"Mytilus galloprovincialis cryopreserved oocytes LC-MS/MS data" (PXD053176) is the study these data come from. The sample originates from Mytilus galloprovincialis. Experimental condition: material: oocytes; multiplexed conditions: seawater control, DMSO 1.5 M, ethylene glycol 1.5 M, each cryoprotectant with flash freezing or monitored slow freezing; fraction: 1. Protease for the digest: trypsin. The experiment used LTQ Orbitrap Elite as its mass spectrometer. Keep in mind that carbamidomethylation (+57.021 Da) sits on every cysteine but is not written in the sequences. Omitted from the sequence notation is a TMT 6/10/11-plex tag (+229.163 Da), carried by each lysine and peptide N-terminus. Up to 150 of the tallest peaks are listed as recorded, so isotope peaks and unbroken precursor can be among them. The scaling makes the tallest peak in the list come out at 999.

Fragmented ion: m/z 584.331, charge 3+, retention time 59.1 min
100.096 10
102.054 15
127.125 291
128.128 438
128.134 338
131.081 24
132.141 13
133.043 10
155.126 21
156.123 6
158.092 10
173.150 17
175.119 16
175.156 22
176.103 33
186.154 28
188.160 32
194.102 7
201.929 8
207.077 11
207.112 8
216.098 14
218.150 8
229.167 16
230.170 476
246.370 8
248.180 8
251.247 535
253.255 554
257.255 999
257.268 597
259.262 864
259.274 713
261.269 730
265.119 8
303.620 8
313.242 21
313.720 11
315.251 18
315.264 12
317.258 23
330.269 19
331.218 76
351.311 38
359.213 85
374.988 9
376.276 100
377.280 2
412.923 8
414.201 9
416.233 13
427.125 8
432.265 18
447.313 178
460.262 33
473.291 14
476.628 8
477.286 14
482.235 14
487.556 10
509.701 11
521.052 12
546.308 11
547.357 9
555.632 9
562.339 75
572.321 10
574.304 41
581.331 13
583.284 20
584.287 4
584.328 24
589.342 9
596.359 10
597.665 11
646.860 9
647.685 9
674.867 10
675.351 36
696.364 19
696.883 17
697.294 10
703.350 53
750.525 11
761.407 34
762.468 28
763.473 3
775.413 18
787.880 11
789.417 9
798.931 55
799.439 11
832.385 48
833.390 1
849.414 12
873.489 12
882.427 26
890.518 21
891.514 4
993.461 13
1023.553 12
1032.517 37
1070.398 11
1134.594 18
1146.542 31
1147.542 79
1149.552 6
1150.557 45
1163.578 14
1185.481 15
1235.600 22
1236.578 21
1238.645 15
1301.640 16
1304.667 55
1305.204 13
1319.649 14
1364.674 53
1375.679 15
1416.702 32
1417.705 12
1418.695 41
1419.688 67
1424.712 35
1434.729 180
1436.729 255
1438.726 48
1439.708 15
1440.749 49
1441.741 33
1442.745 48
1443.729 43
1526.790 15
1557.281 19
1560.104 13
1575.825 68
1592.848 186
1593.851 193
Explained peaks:
imm E 102.054
reporter ion 127.125
reporter ion 128.128
reporter ion 128.134
tag ion 230.170
a1 331.218
b1 359.213
y1 376.276
y1 iso1 377.280
a2 432.265
y2 447.313
b2 460.262
a3 546.308
y3 562.339
b3 574.304
p 3+ 584.328
y6 2+ 589.342
a4 675.351
y8 2+ 696.883
b4 703.350
b5 832.385
b5 iso1 833.390
b7 1304.667
Top hit: ETNEEKDAK, 90%
Molecular formula: C66[13C]12H130N15[15N]3O26
Calculated monoisotopic mass: 1749.9717 Da
Backbone bonds with an ion: 8 of 8
Observed mass: 1749.971 Da